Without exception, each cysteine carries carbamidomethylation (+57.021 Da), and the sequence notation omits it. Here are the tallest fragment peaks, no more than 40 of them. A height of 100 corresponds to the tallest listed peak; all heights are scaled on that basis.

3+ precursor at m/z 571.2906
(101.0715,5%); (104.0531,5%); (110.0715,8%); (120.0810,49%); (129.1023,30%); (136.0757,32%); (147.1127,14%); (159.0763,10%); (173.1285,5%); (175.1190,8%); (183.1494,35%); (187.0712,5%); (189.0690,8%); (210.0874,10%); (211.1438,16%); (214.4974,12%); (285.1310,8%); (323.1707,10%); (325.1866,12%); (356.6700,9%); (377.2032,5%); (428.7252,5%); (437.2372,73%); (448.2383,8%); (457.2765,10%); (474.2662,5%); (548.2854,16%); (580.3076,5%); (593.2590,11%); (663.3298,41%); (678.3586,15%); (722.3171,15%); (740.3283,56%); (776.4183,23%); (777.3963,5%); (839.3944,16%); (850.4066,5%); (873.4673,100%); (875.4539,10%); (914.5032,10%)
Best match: M(+15.99)KETSFVPLNTATEK - 99%
Mods: oxidation on M1 | Monoisotopic mass: 1710.8498 Da | Precursor error: +0.1 ppm | Matched intensity: 71% | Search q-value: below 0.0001
Fragment matches:
104.0531 imm. M
120.0810 imm. F
129.1023 y1-H2O
147.1127 y1
183.1494 internal PL-CO
211.1438 internal PL
325.1866 internal PLN
377.2032 y3
428.7252 y8-NH3(2+)
437.2372 y8(2+)
448.2383 y4
593.2590 b5
663.3298 y6
722.3171 b6-H2O
740.3283 b6
776.4183 y7
839.3944 b7
873.4673 y8

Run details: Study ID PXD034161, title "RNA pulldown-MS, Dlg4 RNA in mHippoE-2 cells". The sample originates from Mus musculus. Protein cleavage by trypsin. Spectrometer: Q Exactive HF.